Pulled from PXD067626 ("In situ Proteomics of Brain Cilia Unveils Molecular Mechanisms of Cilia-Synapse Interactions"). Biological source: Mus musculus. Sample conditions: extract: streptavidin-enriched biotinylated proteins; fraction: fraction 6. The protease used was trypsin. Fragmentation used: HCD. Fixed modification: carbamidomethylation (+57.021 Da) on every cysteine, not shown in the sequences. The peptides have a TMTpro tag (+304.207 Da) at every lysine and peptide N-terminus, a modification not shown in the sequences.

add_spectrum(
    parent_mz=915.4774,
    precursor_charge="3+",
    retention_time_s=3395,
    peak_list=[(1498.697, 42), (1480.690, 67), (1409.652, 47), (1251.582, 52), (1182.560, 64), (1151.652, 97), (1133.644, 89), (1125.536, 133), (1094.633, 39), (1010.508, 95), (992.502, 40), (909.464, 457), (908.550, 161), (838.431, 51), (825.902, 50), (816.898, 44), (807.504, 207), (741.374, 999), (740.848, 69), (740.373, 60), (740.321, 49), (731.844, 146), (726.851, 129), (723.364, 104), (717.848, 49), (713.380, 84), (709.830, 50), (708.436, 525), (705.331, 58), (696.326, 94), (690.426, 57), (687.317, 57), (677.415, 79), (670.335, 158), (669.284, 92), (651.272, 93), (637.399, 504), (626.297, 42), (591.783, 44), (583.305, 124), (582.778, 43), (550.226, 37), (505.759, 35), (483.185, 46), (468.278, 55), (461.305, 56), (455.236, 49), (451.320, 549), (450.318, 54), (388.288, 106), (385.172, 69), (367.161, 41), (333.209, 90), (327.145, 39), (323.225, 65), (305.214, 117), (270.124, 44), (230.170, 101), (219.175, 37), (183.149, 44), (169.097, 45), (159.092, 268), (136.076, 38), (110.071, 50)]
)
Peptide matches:
#1 YDSAPATDGS(-h2o)GTALGWTVAWK (0.75)
#2 YDSAPATDGSGT(-h2o)ALGWTVAWK (0.15)
The fragments leave the site open.
Peak labels under the best match: 136.076 is imm(Y), 159.092 is imm(W), 169.097 is int. AP, 305.214 is tag ion, 385.172 is int. PATD, 451.320 is y1, 468.278 is b1, 583.305 is b2, 637.399 is y2, 670.335 is b3, 690.426 is y3-H2O, 708.436 is y3, 713.380 is a4, 723.364 is b4-H2O, 741.374 is b4, 807.504 is y4, 838.431 is b5, 908.550 is y5, 909.464 is b6, 992.502 is b7-H2O, 1010.508 is b7, 1094.633 is y6, 1125.536 is b8, 1133.644 is y7-H2O, 1151.652 is y7, 1182.560 is b9, 1251.582 is b10, 1409.652 is b12, 1480.690 is b13